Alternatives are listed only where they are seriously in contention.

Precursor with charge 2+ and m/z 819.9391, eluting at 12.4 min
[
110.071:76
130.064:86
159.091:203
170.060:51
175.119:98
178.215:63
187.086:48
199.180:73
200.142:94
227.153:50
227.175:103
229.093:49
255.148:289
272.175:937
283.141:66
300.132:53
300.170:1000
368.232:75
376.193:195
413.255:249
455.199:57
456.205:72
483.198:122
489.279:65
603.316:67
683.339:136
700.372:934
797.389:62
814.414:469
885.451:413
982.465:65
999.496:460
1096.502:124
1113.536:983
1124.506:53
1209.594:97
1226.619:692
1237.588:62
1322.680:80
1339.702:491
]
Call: WLLLNNANPNLSNR (0.99)
Matched intensity: 87%
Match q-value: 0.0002
Precursor neutral mass: 1637.864 Da
Fragment assignments: 175.12 (y1), 376.19 (y3), 489.28 (y4), 603.32 (y5), 700.37 (y6), 814.41 (y7), 885.45 (y8), 999.50 (y9), 1113.54 (y10), 1226.62 (y11), 1339.70 (y12), 300.17 (b2), 413.26 (b3), 683.34 (y6-NH3), 797.39 (y7-NH3), 982.47 (y9-NH3), 1096.50 (y10-NH3), 1209.59 (y11-NH3), 1322.68 (y12-NH3), 272.18 (a2), 199.18 (LL-CO internal), 227.18 (LL internal), 229.09 (NN internal), 283.14 (ANP internal), 300.13 (NNA internal), 159.09 (Imm-W)

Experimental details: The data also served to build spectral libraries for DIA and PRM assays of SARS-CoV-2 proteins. Digestion of the proteins employed trypsin. Run on Orbitrap Fusion Lumos.